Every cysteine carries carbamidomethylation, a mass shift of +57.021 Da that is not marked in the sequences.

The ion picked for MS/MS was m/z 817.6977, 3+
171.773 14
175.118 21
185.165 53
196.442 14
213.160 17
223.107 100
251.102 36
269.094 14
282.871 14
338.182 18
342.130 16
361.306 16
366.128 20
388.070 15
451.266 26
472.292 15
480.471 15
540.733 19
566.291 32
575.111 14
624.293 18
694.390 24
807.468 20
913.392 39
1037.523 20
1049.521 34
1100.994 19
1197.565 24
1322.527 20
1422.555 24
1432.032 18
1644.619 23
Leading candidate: SYDATTHFETTCDDIKDIYR
Assignment confidence: very strong, 99%
Next best: none found
Mods: only the fixed ones; Precursor mass error: +0.7 ppm; Explained intensity: 50%; Bonds covered: 10 of 19; From protein: Rab GDP dissociation inhibitor (GDI2, A0A671WL85); Observed mass: 2450.071 Da
Explained peaks: 223.107: a2, 251.102: b2, 566.291: y4, 451.266: y3, 1197.565: y9, 694.390: y5, 1644.619: b14, 175.118: y1, 366.128: b3, 807.468: y6, 1037.523: y8, 1100.994: y18²⁺, 338.182: y2

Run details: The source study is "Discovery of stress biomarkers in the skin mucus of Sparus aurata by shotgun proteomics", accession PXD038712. Sample species: Sparus aurata. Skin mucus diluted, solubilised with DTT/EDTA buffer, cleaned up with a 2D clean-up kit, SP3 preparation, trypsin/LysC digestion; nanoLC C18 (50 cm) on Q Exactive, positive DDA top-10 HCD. Sample details: material: skin mucus; treatment: hypoxia. The digest was prepared with trypsin. The instrument in this experiment was Q Exactive.